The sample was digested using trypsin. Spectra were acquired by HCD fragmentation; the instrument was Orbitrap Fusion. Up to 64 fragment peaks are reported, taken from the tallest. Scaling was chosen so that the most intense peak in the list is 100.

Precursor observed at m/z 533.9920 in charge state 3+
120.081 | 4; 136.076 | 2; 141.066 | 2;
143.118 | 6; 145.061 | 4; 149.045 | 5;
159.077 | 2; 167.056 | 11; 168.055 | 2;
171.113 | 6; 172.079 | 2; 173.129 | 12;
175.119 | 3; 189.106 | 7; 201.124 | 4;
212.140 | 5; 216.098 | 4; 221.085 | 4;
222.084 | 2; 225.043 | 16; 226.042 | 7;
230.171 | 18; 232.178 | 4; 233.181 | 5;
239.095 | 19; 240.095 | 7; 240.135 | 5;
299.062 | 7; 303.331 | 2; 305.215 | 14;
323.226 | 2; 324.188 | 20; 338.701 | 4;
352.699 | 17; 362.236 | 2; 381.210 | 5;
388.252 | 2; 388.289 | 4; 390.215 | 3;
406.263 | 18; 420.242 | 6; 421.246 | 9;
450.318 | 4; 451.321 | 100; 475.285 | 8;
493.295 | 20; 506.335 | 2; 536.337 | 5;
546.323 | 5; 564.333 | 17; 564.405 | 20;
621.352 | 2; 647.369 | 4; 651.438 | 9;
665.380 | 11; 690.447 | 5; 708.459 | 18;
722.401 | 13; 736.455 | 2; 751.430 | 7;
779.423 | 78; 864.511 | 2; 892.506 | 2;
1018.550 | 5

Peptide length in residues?
11 residues long.

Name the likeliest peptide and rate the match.
1. [TMTpro]-TSATGGLGSIK[TMTpro] 0.99

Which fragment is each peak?
141.066 is int. SA-H2O, 143.118 is int. GL-CO, 145.061 is int. GS, 159.077 is int. SA, 171.113 is int. GL, 173.129 is int. SI-CO, 201.124 is int. SI, 216.098 is int. TGG, 305.215 is whole tag, 406.263 is b1+, 451.321 is y1+, 475.285 is b2-H2O+, 493.295 is b2+, 536.337 is a3+, 546.323 is b3-H2O+, 564.333 is b3+, 564.405 is y2+, 647.369 is b4-H2O+, 651.438 is y3+, 665.380 is b4+, 690.447 is y4-H2O+, 708.459 is y4+, 722.401 is b5+, 751.430 is a6+, 779.423 is b6+, 864.511 is a7+, 892.506 is b7+, 1018.550 is b9-H2O+